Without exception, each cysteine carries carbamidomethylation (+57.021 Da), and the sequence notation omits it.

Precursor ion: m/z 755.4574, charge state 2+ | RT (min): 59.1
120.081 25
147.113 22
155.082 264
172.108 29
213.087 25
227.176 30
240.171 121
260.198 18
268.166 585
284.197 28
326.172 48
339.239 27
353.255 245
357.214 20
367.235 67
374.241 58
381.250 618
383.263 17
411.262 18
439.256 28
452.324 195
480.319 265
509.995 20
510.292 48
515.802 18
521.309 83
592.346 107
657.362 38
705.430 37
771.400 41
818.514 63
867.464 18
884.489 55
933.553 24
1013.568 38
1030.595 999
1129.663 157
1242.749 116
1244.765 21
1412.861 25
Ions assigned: 120.081 = Imm-F, 147.113 = y1+, 155.082 = b2+, 213.087 = int PD, 227.176 = int IL, 240.171 = a3+, 260.198 = y2+, 268.166 = b3+, 284.197 = int GIL, 326.172 = int PDL, 353.255 = a4+, 357.214 = y3-NH3+, 374.241 = y3+, 381.250 = b4+, 383.263 = int GILV, 439.256 = int PDLI, 452.324 = a5+, 480.319 = b5+, 510.292 = int PDLIA, 515.802 = y9++, 521.309 = y4+, 592.346 = y5+, 657.362 = int PDLIAF, 705.430 = y6+, 818.514 = y7+, 1013.568 = y9-NH3+, 1030.595 = y9+, 1129.663 = y10+, 1242.749 = y11+, 1412.861 = y13+
Candidate: PGILVPDLIAFNLK
Chance of being right: 0.99
PTMs: none
Theoretical neutral mass: 1508.8967 Da
Precursor mass error: +2.4 ppm
Explained intensity: 93%
Bond coverage: 12 of 13
From protein: WD repeat and coiled-coil-containing protein (WDCP, Q9H6R7)
Location: 337-350
Neutral mass: 1508.900 Da
Stretches of unproven order: P6-D7

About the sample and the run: The analysed material came from Homo sapiens. The peptide ions were fragmented by HCD.